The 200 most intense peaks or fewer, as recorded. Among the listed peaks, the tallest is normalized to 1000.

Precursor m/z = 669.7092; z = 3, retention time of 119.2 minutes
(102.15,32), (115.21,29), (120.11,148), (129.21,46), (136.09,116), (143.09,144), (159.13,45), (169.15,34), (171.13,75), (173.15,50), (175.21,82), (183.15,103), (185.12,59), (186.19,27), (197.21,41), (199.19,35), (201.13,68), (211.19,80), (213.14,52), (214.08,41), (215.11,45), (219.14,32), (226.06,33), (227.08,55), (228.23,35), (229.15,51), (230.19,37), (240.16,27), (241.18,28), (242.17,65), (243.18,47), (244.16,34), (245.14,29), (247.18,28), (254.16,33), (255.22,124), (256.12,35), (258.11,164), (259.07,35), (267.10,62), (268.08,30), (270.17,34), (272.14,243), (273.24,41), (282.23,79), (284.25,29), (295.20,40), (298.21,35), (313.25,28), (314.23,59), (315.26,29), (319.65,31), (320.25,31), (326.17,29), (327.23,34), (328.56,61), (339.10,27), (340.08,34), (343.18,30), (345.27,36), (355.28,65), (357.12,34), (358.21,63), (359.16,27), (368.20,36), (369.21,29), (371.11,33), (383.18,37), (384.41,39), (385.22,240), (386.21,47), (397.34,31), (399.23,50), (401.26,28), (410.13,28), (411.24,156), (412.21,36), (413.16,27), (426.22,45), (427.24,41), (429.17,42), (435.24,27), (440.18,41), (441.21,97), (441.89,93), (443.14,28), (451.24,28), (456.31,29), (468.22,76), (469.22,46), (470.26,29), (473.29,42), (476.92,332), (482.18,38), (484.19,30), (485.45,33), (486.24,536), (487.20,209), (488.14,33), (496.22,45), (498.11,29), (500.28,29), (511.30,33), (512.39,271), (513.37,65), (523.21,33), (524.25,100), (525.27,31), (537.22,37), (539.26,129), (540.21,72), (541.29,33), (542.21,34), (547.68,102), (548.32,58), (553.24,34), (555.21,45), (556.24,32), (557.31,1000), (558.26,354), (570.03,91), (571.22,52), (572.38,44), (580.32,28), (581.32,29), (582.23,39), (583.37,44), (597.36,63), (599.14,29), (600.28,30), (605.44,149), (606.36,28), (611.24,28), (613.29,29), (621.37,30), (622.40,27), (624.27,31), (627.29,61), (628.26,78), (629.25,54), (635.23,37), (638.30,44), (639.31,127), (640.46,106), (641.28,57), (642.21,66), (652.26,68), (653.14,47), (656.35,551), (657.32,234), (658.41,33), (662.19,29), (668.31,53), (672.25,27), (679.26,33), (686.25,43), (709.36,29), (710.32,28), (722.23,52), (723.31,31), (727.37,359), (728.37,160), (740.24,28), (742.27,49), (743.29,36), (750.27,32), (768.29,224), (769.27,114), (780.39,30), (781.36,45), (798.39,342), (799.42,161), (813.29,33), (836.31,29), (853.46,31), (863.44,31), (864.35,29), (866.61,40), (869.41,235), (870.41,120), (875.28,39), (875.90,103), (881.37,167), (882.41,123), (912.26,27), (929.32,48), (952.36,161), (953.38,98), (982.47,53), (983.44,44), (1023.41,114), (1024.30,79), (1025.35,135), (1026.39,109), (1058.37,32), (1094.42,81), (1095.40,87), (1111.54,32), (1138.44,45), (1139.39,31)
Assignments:
- 175.21: y1
- 258.11: b3
- 272.14: y2
- 385.22: y3
- 386.21: y3 M+1
- 486.24: y4
- 487.20: y4 M+1
- 539.26: b6
- 557.31: y5
- 558.26: y5 M+1
- 570.03: b11^2
- 605.44: b12^2
- 639.31: y6-17
- 656.35: y6
- 657.32: y6 M+1
- 727.37: y7
- 728.37: y7 M+1
- 798.39: y8
- 799.42: y8 M+1
- 869.41: y9
- 870.41: y9 M+1
- 875.90: y17^2
- 1025.35: b10
- 1026.39: b10 M+1
Candidate sequences:
#1 SGIPLAELDELAAAVATLPR (99%)
PTMs: none
Mass error: +0.5 ppm
Intensity explained: 39%
Backbone bonds with an ion: 12 of 19
Observed mass: 2006.106 Da
Order taken from the database: S1-I3, P4-A6, E7-E10

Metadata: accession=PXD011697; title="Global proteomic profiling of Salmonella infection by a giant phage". The sample was prepared from Salmonella phage SPN3US. Sample details: material: cells; medium: M9CA medium with glucose. The proteins were cleaved with trypsin. Recorded on Orbitrap Fusion Lumos. The fragment scans are low resolution (about ±0.5 m/z).